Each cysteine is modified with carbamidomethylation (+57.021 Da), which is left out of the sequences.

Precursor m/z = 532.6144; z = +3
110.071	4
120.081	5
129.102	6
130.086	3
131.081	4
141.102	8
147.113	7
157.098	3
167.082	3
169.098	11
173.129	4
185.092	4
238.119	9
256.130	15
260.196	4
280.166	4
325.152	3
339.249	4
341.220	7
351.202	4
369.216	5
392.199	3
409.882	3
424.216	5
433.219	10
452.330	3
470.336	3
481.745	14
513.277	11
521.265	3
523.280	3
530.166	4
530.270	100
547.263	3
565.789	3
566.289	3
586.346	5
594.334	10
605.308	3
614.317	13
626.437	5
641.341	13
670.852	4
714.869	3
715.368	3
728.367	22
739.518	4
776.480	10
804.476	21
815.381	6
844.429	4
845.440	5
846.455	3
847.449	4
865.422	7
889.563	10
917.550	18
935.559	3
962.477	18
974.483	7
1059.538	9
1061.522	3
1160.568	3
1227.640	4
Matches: {"APSLPAPPHSGAPGSPR": 0.99}
Calculated monoisotopic mass: 1594.8216 Da; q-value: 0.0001; Residues whose order the peaks leave open: A1-P2, G11-A12, P13-R17
Peak annotations: {"y11++": 530.270, "y8+": 728.367, "y10+": 962.477, "b3+": 256.130, "y10++": 481.745, "y7+": 641.341, "y13++": 614.317, "b2+": 169.098, "y5+": 513.277, "y9++": 433.219, "y11+": 1059.538, "b3-H2O+": 238.119, "a2+": 141.102, "a4+": 341.220, "y9+": 865.422, "y9-H2O++": 424.216, "b4+": 369.216, "immonium H": 110.071, "b4-H2O+": 351.202, "internal PS": 185.092, "y13+": 1227.640, "y14++": 670.852, "internal PPHSGA": 547.263, "y13-H2O++": 605.308, "y12++ isotope": 566.289, "internal PS-H2O": 167.082, "y12++": 565.789, "y11-H2O++": 521.265, "internal PS-CO": 157.098}

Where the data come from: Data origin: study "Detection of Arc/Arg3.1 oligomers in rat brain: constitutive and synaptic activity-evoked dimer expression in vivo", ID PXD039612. Source species: Rattus norvegicus. Proteolytic enzyme: trypsin. Note that the data were acquired on Orbitrap Exploris 480 with HCD fragmentation.